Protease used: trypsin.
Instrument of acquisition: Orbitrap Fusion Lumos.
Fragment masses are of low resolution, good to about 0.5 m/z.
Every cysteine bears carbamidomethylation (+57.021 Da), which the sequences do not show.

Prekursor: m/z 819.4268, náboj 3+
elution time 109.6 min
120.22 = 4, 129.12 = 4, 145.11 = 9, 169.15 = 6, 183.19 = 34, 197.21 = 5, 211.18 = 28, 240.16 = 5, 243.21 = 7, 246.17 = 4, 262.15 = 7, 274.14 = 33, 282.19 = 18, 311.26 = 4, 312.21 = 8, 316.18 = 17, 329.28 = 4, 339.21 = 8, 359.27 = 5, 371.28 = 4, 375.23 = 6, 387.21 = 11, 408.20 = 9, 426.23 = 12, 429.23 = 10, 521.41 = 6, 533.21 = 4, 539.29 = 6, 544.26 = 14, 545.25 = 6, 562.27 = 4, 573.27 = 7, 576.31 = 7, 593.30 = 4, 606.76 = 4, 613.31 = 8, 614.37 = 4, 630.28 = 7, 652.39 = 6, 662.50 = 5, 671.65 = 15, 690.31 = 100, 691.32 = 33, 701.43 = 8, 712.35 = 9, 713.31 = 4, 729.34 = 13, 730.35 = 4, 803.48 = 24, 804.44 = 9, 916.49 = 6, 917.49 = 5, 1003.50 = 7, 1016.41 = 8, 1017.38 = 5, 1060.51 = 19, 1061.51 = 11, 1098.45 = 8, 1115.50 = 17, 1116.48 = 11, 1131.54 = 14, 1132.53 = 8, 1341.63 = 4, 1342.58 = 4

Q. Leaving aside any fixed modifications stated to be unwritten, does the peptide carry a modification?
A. Yes, it carries dioxidation on W20.

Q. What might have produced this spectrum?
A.
1. SGELPVDNFGVPLAGSLIPW[Dioxidation]IDK	strong

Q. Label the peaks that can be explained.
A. 690.31 = y(5), 691.32 = y(5) 13C, 274.14 = b(3), 803.48 = y(6), 1060.51 = y(9), 1115.50 = b(11), 671.65 = y(12)²⁺, 1131.54 = y(10), 1116.48 = b(11) 13C, 1061.51 = y(9) 13C, 387.21 = b(4), 804.44 = y(6) 13C, 712.35 = y(13)-NH3²⁺ or y(13)-H2O²⁺, 145.11 = b(2), 1132.53 = y(10) 13C, 1016.41 = b(10), 262.15 = y(2), 1003.50 = y(8), 576.31 = y(4)-NH3, 916.49 = y(7), 375.23 = y(3), 662.50 = y(12)-H2O²⁺, 1017.38 = b(10) 13C, 1341.63 = y(12), 1342.58 = y(12) 13C, 120.22 = F immonium, 606.76 = b(12)²⁺, 129.12 = y(1)-H2O, 246.17 = a(3), 593.30 = y(4)